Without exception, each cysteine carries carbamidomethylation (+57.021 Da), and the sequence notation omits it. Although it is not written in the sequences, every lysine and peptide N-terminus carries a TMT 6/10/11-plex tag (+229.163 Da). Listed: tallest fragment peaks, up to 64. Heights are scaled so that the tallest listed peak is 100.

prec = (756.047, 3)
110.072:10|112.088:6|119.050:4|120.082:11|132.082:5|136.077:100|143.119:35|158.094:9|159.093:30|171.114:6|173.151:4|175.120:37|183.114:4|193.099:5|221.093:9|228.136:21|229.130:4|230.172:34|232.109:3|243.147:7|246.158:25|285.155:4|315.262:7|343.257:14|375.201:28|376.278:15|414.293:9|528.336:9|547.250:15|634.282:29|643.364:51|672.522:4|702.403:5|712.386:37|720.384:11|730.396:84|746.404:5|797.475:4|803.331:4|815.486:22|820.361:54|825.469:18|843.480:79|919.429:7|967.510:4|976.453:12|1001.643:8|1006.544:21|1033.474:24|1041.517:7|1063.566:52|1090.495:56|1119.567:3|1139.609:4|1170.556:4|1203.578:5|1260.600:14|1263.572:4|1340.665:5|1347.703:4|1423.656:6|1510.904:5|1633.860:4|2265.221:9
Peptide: IANDSIYGLGGGVWSGDEAR
Confidence in the match: secure, 99%
Modifications: only the fixed ones
Chemical formula: C96[13C]4H153N26[15N]O33
Theoretical neutral mass: 2265.1229 Da
Intensity explained: 87%
Backbone bonds with an ion: 18 of 19
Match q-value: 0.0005
Neutral mass: 2265.119 Da
Peak labels:
112.088 R-17 immonium
136.077 Y immonium
143.119 internal GL-28
158.094 y1-17
159.093 W immonium
171.114 internal GL
175.120 y1
193.099 internal YG-28
221.093 internal YG
228.136 internal GLG
229.130 y2-17
230.172 whole tag
246.158 y2
285.155 internal GLGG
315.262 a1
343.257 b1
375.201 y3
414.293 b2
528.336 b3
547.250 y5
634.282 y6
643.364 b4
702.403 a5
712.386 b5-18
730.396 b5
803.331 y7-17
815.486 a6
820.361 y7
825.469 b6-18
843.480 b6
919.429 y8
976.453 y9
1006.544 b7
1033.474 y10
1063.566 b8
1090.495 y11
1203.578 y12
1260.600 y13
1423.656 y14

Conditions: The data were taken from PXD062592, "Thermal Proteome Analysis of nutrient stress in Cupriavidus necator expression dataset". Taxonomy: Cupriavidus necator H16. Recorded for this sample: strain: H16; material: cells. The digesting enzyme was trypsin. Measurements were performed with Q Exactive as the instrument. Note that fragments of known charge are reported as if singly charged.